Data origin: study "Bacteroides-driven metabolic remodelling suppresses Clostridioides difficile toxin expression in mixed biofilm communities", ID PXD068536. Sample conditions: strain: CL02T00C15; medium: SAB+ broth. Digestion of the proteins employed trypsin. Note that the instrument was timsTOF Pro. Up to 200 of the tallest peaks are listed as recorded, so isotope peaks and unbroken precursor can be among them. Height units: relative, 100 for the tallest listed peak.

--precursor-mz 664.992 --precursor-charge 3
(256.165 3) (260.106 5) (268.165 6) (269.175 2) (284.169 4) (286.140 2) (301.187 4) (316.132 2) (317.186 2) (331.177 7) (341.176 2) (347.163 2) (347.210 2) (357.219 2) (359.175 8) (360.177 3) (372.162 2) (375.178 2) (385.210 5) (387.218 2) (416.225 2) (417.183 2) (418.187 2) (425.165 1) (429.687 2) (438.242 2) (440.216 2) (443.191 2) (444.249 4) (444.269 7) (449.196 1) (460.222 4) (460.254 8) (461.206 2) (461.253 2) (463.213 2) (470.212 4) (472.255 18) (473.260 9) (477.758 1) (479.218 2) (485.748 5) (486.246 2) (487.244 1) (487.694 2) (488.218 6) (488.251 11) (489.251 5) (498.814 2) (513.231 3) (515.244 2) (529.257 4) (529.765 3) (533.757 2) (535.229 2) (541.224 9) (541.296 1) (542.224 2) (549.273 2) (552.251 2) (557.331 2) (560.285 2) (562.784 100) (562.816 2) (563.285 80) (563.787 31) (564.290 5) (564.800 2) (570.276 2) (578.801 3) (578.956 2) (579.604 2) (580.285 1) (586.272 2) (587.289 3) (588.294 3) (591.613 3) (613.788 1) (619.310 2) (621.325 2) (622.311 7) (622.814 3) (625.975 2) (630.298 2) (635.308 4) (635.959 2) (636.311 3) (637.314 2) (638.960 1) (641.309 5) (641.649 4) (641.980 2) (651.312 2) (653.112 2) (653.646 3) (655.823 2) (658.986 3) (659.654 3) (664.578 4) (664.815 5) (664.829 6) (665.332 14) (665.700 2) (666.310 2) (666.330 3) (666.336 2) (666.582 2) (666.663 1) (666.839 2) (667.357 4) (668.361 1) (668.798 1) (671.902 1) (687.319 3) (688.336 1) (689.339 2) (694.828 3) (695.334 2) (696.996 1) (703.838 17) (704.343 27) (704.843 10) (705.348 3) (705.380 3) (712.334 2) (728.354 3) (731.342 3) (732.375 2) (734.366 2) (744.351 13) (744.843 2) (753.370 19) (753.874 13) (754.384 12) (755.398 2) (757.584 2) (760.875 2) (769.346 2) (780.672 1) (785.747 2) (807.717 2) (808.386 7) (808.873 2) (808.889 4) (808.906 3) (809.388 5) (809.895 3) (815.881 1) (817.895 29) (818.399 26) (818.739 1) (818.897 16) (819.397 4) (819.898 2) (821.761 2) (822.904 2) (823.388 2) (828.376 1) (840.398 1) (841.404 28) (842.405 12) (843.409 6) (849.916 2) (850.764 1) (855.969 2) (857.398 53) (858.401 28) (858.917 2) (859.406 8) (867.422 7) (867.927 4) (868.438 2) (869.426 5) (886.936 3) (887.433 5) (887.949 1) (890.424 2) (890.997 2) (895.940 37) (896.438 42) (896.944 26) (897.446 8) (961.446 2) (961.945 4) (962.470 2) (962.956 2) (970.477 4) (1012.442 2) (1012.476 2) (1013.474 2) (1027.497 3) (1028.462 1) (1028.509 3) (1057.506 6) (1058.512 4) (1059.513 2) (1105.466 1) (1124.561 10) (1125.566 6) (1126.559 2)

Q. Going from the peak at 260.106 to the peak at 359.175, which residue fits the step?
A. With a residue mass of 99.068, valine (V) matches the gap of 99.069.

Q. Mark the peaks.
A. 284.169 [y2 +HK] | 667.357 [y5 +HFV] | 869.426 [y7 +DS] | 970.477 [y8 +T] | 485.748 [y8^2] | 1057.506 [y9 +S] | 529.257 [y9^2] | 578.801 [y10^2 +V] | 622.311 [y11^2 +S] | 703.838 [y12^2 +Y] | 753.370 [y13^2 +V] | 817.895 [y14^2 +E] | 867.422 [y15^2 +V] | 895.940 [y16^2 +G] | 961.446 [y17^2 +M] | 641.309 [y17^3] | 260.106 [b3 +AMG] | 359.175 [b4 +V] | 488.218 [b5 +E] | 587.289 [b6 +V] | 570.276 [y10-17^2] | 613.788 [y11-17^2] | 694.828 [y12-18^2] | 808.873 [y14-18^2] | 858.917 [y15-17^2] | 886.936 [y16-18^2] | 887.433 [y16-17^2] | 470.212 [b5-18] | 331.177 [a4] | 460.222 [a5] | 658.986 [precursor-18^3] | 286.140 [internal GVE] | 385.210 [internal GVEV] | 417.183 [internal MGVE] | 360.177 [b4 iso1] | 486.246 [y8^2 iso1] | 588.294 [b6 iso1] | 622.814 [y11^2 iso1] | 641.649 [y17^3 iso1] | 641.980 [y17^3 iso2] | 668.361 [y5 iso1] | 695.334 [y12-18^2 iso1] | 704.343 [y12^2 iso1] | 704.843 [y12^2 iso2] | 705.348 [y12^2 iso3] | 753.874 [y13^2 iso1] | 818.399 [y14^2 iso1] | 818.897 [y14^2 iso2] | 819.397 [y14^2 iso3] | 867.927 [y15^2 iso1] | 896.438 [y16^2 iso1] | 896.944 [y16^2 iso2] | 897.446 [y16^2 iso3] | 961.945 [y17^2 iso1] | 1058.512 [y9 iso1] | 1059.513 [y9 iso2]

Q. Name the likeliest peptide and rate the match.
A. {"AMGVEVYSVSTDSHFVHK": "confident, 99%"}